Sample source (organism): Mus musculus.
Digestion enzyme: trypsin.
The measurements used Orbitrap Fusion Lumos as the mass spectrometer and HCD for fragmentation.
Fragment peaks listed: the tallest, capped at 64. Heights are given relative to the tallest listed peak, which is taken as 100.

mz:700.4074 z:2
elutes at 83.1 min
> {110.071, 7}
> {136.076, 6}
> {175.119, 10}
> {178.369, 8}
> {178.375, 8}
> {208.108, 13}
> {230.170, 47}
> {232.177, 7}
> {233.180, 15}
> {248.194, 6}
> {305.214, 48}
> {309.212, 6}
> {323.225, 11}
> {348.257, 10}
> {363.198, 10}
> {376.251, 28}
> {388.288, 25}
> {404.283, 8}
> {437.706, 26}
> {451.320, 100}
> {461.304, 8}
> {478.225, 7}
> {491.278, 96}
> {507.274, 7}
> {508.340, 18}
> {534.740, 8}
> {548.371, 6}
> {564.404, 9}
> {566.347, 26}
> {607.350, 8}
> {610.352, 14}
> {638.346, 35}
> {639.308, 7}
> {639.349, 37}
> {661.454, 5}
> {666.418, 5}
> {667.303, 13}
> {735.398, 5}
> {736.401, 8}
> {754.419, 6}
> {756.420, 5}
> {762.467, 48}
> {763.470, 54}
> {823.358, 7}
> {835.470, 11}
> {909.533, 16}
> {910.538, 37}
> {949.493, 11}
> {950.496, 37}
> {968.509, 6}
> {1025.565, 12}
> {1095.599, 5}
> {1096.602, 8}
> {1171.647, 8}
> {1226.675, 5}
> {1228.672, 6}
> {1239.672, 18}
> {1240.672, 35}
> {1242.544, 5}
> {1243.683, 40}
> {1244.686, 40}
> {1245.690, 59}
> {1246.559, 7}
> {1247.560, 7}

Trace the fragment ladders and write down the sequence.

Precursor neutral mass is 1398.800 Da (m/z 700.4074, charge state 2+).

Series: y; read from: C-terminus; start: water plus a proton (19.018):
y1 451.320: +432.302 = K(+304.21)
y2 566.347: +115.027 = D
y4 762.467: +196.120 = a gap that fits P + V (order open)
y5 909.533: +147.066 = F
The gap from the last y ion to the whole peptide (MH+) is 490.27, which corresponds to a gap that fits W, or A + D, or E + G, after taking off the terminal +304.21 (order open)

b ions: N-terminus first, starting mass one proton (1.007):
b1 376.251: +375.244 = A with the terminal +304.21
b2 491.278: +115.027 = D
b3 638.346: +147.068 = F
b4 735.398: +97.052 = P
b6 949.493: +214.095 = a gap that fits D + V (order open)
Remainder from the last b ion to MH+ minus water: 432.30 = K(+304.21)

Across the two ladders, b 735.398 to the complement of y 566.347: 99.07 = V

Result: [TMTpro]-ADFPVDK[TMTpro], 1398.800 Da (calculated).

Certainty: near certain
Explained peaks:
  305.21 intact tag
  348.26 a1
  376.25 b1
  451.32 y1
  491.28 b2
  566.35 y2
  610.35 a3
  638.35 b3
  735.40 b4
  762.47 y4
  909.53 y5
  949.49 b6